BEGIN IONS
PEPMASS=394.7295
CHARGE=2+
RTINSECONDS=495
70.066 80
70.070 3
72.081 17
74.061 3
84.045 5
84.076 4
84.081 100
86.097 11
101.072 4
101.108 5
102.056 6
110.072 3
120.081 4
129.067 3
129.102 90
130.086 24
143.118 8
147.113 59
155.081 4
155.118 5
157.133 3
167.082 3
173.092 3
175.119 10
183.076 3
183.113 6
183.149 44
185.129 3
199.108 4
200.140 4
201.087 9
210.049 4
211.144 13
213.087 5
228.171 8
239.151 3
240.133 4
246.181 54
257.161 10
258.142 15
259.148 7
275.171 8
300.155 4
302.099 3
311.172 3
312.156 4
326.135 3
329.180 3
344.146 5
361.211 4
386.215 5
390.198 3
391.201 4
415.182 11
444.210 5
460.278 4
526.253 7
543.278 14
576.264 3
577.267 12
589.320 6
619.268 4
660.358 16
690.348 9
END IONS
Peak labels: y1 +K at 147.113, y2 +V at 246.181, y3 +D at 361.211, y4 +V at 460.278, y5 +E at 589.320, y6 +A at 660.358, b2 +KA at 200.140, b3 +E at 329.180, b5 +VD at 543.278, y1-H2O at 129.102, y1-NH3 at 130.086, y2-H2O at 228.171, b2-NH3 at 183.113, b3-H2O at 311.172, b3-NH3 at 312.156, b5-NH3 at 526.253, a1 at 101.108, parent-NH3^2+ at 386.215, internal-AEV at 300.155, internal-EVD-H2O at 326.135, internal-EVD at 344.146, internal-AEVD at 415.182, V immonium at 72.081, E-H2O immonium at 84.045, K-NH3 immonium at 84.081, E immonium at 102.056
Candidates, best first:
1) KAEVDVK (confidence 99%)
Formula: C34H61N9O12
Explained intensity: 59%
Cleavages seen: 6 of 6
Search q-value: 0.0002
Protein's organism: Caenorhabditis elegans
Neutral mass: 787.444 Da

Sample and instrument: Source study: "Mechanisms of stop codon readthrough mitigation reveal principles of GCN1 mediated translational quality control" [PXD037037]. Species in the dataset: Caenorhabditis elegans and Homo sapiens. Enzyme used for proteolysis: trypsin. Mass spectrometer: Q Exactive HF. Fragmentation method: HCD.